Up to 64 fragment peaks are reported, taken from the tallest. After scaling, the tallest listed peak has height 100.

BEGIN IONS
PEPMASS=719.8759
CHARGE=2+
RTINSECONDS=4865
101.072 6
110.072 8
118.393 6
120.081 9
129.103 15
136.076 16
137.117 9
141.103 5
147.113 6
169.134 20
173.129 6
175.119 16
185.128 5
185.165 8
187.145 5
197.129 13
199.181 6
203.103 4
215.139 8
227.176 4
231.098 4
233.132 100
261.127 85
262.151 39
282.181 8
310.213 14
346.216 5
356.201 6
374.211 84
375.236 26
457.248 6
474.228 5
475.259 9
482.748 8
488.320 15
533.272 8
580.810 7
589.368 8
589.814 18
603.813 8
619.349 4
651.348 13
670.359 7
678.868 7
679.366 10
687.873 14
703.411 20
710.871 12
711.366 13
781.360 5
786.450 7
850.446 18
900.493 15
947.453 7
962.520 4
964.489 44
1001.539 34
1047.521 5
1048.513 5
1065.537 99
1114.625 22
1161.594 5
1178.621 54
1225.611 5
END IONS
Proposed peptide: M[Oxidation]LLTNM[Oxidation]NTLLSR, almost certain, 99%
Modified residues: oxidation on M1 and oxidation on M6; Molecular formula: C59H107N17O20S2; Calculated mass: 1437.7320 Da; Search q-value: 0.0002
Identified fragments:
m/z 175.119: y1+
m/z 187.145: internal-LT-CO
m/z 197.129: b2-CH4SO+
m/z 199.181: internal-LL-CO
m/z 215.139: internal-LT
m/z 227.176: internal-LL
m/z 233.132: a2+
m/z 261.127: b2+
m/z 262.151: y2+
m/z 310.213: b3-CH4SO+
m/z 346.216: a3+
m/z 356.201: b3-H2O+
m/z 374.211: b3+
m/z 375.236: y3+
m/z 457.248: b4-H2O+
m/z 475.259: b4+
m/z 482.748: y8++
m/z 488.320: y4+
m/z 533.272: y9++
m/z 580.810: y10-H2O++
m/z 589.368: y5+
m/z 589.814: y10++
m/z 687.873: precursor-CH4SO++
m/z 703.411: y6+
m/z 710.871: precursor-H2O++
m/z 711.366: precursor-NH3++
m/z 786.450: y7-CH4SO+
m/z 850.446: y7+
m/z 900.493: y8-CH4SO+
m/z 964.489: y8+
m/z 1001.539: y9-CH4SO+
m/z 1047.521: y9-H2O+
m/z 1048.513: y9-NH3+
m/z 1065.537: y9+
m/z 1114.625: y10-CH4SO+
m/z 1161.594: y10-NH3+
m/z 1178.621: y10+

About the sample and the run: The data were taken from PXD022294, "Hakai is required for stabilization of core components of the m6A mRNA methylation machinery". Origin (species): Drosophila melanogaster. Experimental condition: strain: S2R+; material: cells; silac mix: Hakai knockdown (heavy) vs lacZ control knockdown (light), forward. The proteins had been digested by trypsin. Peptides were fragmented with HCD and the spectra were recorded on Q Exactive Plus.